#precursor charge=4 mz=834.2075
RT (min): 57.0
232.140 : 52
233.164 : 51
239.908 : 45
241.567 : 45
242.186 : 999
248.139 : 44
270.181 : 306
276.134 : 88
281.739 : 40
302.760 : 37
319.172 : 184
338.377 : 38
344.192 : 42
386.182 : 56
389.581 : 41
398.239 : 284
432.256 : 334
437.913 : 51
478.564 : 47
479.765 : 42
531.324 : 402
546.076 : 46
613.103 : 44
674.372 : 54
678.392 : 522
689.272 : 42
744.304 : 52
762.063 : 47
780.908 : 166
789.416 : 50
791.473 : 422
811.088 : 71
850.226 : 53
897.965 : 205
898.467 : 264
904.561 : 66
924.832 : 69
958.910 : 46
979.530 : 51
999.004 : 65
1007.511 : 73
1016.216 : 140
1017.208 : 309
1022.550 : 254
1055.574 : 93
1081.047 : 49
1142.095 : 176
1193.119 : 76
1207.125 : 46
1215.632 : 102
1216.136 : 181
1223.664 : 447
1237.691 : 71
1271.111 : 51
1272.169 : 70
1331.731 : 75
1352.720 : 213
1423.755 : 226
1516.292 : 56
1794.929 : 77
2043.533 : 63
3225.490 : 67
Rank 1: (+57.02)-IVQFQSKPNTILLPHHADADFLLFVLSGR [0.65]; or anything else [0.35]
What each peak is: 232.140 -> y2, 242.186 -> a2, 248.139 -> int. QF-CO, 270.181 -> b2, 276.134 -> int. QF, 319.172 -> y3, 344.192 -> int. QSK, 398.239 -> b3, 432.256 -> y4, 531.324 -> y5, 674.372 -> y18^3, 678.392 -> y6, 780.908 -> y14^2, 791.473 -> y7, 897.965 -> y16^2, 898.467 -> y16^2 iso1, 904.561 -> y8, 979.530 -> y26^3, 1142.095 -> b20^2, 1207.125 -> b21-NH3^2, 1215.632 -> b21^2, 1216.136 -> b21^2 iso1, 1223.664 -> y22^2, 1237.691 -> y11, 1272.169 -> b22^2, 1352.720 -> y12, 1423.755 -> y13, 1794.929 -> y16

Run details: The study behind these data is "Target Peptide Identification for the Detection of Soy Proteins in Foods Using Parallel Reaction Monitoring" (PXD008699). The sample derives from Glycine max. Sample conditions: material: seed (soy ingredient); extract: Tris-HCl urea DTT PVPP buffer, tryptic digest. Proteolysis was carried out with trypsin. Which instrument and fragmentation? Q Exactive and HCD.